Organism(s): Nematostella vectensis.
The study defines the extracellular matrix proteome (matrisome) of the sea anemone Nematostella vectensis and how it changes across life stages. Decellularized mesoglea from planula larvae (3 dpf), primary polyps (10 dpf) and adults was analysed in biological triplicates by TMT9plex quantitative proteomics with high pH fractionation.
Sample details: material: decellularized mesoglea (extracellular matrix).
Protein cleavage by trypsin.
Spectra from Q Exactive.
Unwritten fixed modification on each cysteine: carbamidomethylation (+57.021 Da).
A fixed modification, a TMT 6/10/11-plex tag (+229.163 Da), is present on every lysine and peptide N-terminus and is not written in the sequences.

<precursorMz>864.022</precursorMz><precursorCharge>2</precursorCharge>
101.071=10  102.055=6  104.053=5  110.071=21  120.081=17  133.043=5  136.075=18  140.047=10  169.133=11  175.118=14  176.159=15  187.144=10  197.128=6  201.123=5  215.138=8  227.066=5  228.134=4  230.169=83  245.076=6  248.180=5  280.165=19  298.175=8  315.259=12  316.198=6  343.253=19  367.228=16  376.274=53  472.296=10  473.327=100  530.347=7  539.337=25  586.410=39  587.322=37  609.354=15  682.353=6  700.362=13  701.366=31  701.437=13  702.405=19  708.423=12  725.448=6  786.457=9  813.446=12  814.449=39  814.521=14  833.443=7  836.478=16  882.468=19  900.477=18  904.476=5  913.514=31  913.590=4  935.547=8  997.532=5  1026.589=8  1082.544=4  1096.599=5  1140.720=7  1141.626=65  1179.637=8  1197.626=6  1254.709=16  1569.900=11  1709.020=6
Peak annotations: 376.27 (y1 +K), 473.33 (y2 +P), 586.41 (y3 +I), 701.44 (y4 +D), 814.52 (y5 +I), 913.59 (y6 +V), 1140.72 (y8 +NL), 343.25 (b1 +I), 472.30 (b2 +E), 587.32 (b3 +D), 701.37 (b4 +N), 814.45 (b5 +L), 913.51 (b6 +V), 1141.63 (b8 +ID), 1254.71 (b9 +I), 315.26 (a1), 786.46 (a5), 227.07 (int(ED-H2O)), 228.13 (int(NL)), 245.08 (int(ED)), 102.06 (immonium E), 230.17 (tag ion)
Proposed sequence: IEDNLVIDIPK 99%
PTMs: only the fixed ones; Formula: C73[13C]8H137N15[15N]2O23; Theoretical neutral mass: 1726.0282 Da; Matched intensity: 57%; Backbone bonds with an ion: 10 of 10; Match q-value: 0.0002; Source protein: Ion transport domain-containing protein (NEMVEDRAFT_v1g217023, A7ST04); Protein's organism: Nematostella vectensis; Neutral mass: 1726.029 Da; Order not shown by the fragments: none